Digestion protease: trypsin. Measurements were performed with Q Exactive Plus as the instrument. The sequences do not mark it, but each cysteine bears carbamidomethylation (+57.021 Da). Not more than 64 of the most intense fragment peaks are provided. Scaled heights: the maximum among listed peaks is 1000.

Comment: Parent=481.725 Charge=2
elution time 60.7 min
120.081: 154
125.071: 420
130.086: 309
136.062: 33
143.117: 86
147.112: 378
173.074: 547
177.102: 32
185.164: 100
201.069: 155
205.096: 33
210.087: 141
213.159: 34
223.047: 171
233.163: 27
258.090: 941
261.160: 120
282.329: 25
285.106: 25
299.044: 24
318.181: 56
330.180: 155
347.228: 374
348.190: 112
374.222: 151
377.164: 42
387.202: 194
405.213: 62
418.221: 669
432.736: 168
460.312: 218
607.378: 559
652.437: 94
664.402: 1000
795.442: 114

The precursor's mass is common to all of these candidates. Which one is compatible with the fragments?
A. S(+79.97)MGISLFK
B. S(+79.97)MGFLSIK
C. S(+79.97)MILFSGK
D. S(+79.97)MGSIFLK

Candidate B, S(+79.97)MGFLSIK. The b and y ion matches total 5 for A, 7 for B, 4 for C and 5 for D.

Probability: 0.99
Peak labels: 147.11 (y1) | 347.23 (y3) | 460.31 (y4) | 607.38 (y5) | 664.40 (y6) | 795.44 (y7) | 299.04 (b2) | 130.09 (y1-NH3) | 201.07 (b2-H3PO4) | 258.09 (b3-H3PO4) | 432.74 (precursor-H3PO4²⁺) | 177.10 (internal GF-CO) | 205.10 (internal GF) | 233.16 (internal FL-CO) | 261.16 (internal FL) | 318.18 (internal GFL) | 330.18 (internal FLS-H2O) | 348.19 (internal FLS) | 405.21 (internal GFLS) | 120.08 (Imm-F)